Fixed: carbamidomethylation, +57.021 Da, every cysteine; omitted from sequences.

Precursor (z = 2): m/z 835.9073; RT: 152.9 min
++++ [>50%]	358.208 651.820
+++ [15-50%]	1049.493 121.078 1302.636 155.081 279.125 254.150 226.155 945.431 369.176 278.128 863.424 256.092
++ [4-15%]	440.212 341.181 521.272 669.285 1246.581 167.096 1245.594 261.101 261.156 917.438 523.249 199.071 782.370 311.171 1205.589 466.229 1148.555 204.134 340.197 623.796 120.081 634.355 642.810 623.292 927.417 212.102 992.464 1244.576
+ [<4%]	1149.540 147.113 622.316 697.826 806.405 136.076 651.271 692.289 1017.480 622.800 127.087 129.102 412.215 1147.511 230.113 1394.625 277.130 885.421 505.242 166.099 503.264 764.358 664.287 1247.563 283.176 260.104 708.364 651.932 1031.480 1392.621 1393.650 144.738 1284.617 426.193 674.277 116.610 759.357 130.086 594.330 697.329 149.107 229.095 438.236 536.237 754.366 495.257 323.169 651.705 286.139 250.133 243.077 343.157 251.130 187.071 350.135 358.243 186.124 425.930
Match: TN(-17.03)GLPGVGEGGDLYPGGK - 0.75; or none of these - 0.25
Assigned peaks:
ion	m/z
int(PG-28)	127.087
y1-18	129.102
y1-17	130.086
imm Y	136.076
y1	147.113
int(PG)	155.081
y2-18	186.124
int(GE)	187.071
b2	199.071
y2	204.134
int(PGG)	212.102
int(PGV)	254.150
b3	256.092
y3	261.156
int(VGE)	286.139
int(PGVG)	311.171
y4-18	340.197
y4-17	341.181
y4	358.208
b4	369.176
a5	438.236
int(PGVGE)	440.212
b5	466.229
a6	495.257
b6-18	505.242
y5	521.272
b6	523.249
b7	622.316
y6	634.355
y14-18^2	642.810
y14^2	651.820
y15^2	708.364
y8	806.405
y9	863.424
y10	992.464
y11-18	1031.480
y11	1049.493
y12	1148.555
y13	1205.589
y14-18	1284.617
y14	1302.636

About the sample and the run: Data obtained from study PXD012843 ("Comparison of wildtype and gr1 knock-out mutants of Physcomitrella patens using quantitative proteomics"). Derived from Physcomitrium patens. Recorded for this sample: material: protonema; treatment: high light; time: 1 h; mixed genotypes: wild type background (plastid roGFP2 sensor line) and gr1 knockout. enzyme=trypsin. Spectra from Q Exactive, fragmentation method HCD.